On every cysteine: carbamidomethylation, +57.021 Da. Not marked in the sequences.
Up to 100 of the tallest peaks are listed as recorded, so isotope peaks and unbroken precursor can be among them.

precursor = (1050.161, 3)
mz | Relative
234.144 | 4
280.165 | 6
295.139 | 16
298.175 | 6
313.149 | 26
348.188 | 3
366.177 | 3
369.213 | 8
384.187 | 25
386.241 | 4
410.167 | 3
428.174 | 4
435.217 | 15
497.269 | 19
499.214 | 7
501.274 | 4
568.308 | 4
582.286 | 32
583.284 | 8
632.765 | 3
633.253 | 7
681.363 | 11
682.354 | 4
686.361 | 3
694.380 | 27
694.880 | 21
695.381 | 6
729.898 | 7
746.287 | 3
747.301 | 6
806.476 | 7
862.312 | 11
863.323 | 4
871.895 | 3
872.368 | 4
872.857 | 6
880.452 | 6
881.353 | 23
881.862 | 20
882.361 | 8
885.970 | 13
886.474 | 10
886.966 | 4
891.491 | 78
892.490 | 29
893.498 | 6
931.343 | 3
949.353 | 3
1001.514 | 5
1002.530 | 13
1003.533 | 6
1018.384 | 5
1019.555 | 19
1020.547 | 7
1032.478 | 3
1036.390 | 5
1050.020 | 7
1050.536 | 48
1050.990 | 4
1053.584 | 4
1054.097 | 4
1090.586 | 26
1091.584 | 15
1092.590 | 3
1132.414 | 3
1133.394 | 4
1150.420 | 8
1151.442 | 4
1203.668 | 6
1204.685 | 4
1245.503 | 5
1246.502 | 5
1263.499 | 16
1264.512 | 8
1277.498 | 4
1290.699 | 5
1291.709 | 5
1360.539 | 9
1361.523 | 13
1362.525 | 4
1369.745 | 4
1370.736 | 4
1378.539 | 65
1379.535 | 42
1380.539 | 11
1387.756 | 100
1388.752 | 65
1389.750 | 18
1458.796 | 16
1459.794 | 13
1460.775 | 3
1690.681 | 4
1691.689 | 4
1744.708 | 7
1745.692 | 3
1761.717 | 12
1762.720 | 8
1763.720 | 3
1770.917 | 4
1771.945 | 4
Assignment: TPSSMENDSSNLDPSQAPSLAQPLVFSNSK, highly likely, 95%
Modified residues: none
Chemical formula: C132H210N36O51S
Monoisotopic mass: 3147.4666 Da
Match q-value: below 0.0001
Source protein: Ubiquitin-associated protein 2-like isoform X29 (Ubap2l, A0A9J7JBD5)
Protein positions: 322-351
Taxon: Cricetulus griseus
Observed mass: 3147.461 Da
Annotation:
234.144: y2
280.165: PSL-18 internal
295.139: PSQ-18 internal
298.175: PSL internal
313.149: PSQ internal
348.188: y3
369.213: APSL internal
384.187: PSQA internal
428.174: DPSQ internal
435.217: y4
497.269: PSLAQ internal
501.274: y9-18^2
582.286: y5
633.253: b6
681.363: y6
694.380: y13^2
694.880: y13^2 iso1
695.381: y13^2 iso2
729.898: y14^2
747.301: b7
862.312: b8
863.323: b8 iso1
885.970: y17^2
886.474: y17^2 iso1
891.491: y8
892.490: y8 iso1
893.498: y8 iso2
931.343: b9-18
949.353: b9
1002.530: y9-17
1003.533: y9-17 iso1
1018.384: b10-18
1019.555: y9
1036.390: b10
1090.586: y10
1091.584: y10 iso1
1092.590: y10 iso2
1132.414: b11-18
1133.394: b11-17
1150.420: b11
1203.668: y11
1245.503: b12-18
1246.502: b12-18 iso1
1263.499: b12
1264.512: b12 iso1
1290.699: y12
1291.709: y12 iso1
1360.539: b13-18
1361.523: b13-17
1362.525: b13-17 iso1
1369.745: y13-18
1370.736: y13-17
1378.539: b13
1379.535: b13 iso1
1380.539: b13 iso2
1387.756: y13
1388.752: y13 iso1
1389.750: y13 iso2
1458.796: y14
1459.794: y14 iso1
1690.681: b16
1691.689: b16 iso1
1744.708: b17-17
1761.717: b17
1762.720: b17 iso1
1763.720: b17 iso2
1770.917: y17

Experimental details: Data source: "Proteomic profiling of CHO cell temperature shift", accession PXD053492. The sample derives from Cricetulus griseus. Cells were lysed in RIPA buffer with sonication, then digested with trypsin by semi-automated SP3. Peptides were separated by nano C18 reversed-phase LC with a 150 min gradient and analysed by Orbitrap DDA (top 20 HCD) in positive mode. Experimental condition: strain: CHO-K1 (monoclonal antibody producing); material: cells; medium: SFM-II; treatment: temperature shift to 31 °C. Proteolysis was carried out with trypsin. The spectra come from Orbitrap Eclipse, and fragmentation was by HCD.